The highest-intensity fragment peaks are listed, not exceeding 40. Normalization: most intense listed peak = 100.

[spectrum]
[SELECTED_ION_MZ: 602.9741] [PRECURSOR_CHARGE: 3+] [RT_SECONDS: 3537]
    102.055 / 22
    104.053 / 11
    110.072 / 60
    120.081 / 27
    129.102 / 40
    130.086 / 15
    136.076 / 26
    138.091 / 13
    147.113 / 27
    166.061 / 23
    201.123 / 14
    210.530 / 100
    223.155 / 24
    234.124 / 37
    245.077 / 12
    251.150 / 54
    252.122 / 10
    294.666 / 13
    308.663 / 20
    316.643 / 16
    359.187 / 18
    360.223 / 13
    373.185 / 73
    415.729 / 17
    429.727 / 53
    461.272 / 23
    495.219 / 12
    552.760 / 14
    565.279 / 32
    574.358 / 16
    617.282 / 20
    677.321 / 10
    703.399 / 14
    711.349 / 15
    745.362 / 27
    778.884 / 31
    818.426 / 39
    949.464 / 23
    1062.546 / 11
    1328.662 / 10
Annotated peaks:
m/z 147.113: y1 +K
m/z 360.223: y3 +NV
m/z 461.272: y4 +T
m/z 574.358: y5 +L
m/z 703.399: y6 +E
m/z 818.426: y7 +D
m/z 949.464: y8 +M
m/z 1062.546: y9 +L
m/z 1328.662: y11 +HE
m/z 778.884: y13(2+) +ID
m/z 565.279: y14(3+) +H
m/z 251.150: b2 +LH
m/z 308.663: b5(2+) +IDH
m/z 745.362: b6 +E
m/z 373.185: b6(2+)
m/z 429.727: b7(2+) +L
m/z 552.760: b9(2+) +MD
m/z 617.282: b10(2+) +E
m/z 129.102: y1-H2O
m/z 130.086: y1-NH3
m/z 223.155: a2
m/z 245.077: int(DE)
m/z 495.219: int(IDHE)
m/z 102.055: immonium E
m/z 104.053: immonium M
m/z 110.072: immonium H
Best candidate: LHIDHELMDELTNVK
Probability: 0.99
Modifications: none; Calculated mass: 1805.8982 Da; Mass error: +1.3 ppm; Explained intensity: 67%; Cleavages seen: 12 of 14; From protein: Signal recognition particle protein (ffh, P37105); Location: 196-210; Species: Bacillus subtilis; Order not fixed by the main ion series: I3-D4, N13-V14

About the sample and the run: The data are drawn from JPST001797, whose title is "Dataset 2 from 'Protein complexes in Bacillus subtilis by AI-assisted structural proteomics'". This one is from Bacillus subtilis subsp. subtilis str. 168. In-cell DSSO crosslinking, lysis, insoluble debris fraction, tryptic digestion, SCX enrichment/fractionation then peptide SEC; LC-MS/MS on Q Exactive HF with Ultimate 3000 UHPLC. The enzyme used for digestion was trypsin. Data were collected on Q Exactive HF.